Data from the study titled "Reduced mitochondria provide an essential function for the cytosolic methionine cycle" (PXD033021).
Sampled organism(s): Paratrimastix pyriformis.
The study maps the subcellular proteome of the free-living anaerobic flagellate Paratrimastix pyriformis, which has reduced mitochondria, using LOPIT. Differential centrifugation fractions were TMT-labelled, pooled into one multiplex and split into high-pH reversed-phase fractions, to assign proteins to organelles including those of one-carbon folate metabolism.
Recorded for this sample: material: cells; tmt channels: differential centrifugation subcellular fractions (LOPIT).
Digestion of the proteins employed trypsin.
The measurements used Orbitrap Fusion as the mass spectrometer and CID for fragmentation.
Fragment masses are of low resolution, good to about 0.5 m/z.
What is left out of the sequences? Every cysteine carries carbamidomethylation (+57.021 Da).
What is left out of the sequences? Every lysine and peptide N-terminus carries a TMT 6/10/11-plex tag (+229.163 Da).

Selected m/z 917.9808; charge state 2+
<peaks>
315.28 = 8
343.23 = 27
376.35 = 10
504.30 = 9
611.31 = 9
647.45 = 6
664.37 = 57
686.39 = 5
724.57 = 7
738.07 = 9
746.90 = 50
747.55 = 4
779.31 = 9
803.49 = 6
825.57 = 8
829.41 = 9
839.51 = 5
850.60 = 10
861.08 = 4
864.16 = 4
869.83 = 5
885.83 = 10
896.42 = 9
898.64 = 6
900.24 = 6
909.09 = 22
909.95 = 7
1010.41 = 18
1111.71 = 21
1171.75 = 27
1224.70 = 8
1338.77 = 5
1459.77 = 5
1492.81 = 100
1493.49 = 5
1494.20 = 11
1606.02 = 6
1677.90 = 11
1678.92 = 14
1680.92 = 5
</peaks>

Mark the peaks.
mz,ion
315.28,a1
343.23,b1
376.35,y1
504.30,y3
611.31,b4
647.45,y4-NH3
664.37,y4
724.57,b5
738.07,y12-H2O^2
746.90,y12^2
779.31,y5
825.57,b6
850.60,y6
909.09,parent-H2O^2
1010.41,y7
1111.71,y8
1171.75,b9
1224.70,y9
1338.77,y10
1459.77,b12
1492.81,y12

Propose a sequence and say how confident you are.
LPGNLTCADCGAK (high)

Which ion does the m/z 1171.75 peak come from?
The identity of the m/z 1171.75 peak is b9: the first 9 residues (LPGNLTCAD), charge 1+.

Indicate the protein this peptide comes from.
ARF GTPase activator (PAPYR_3241, A0ABQ8UN43), residues 20 to 32.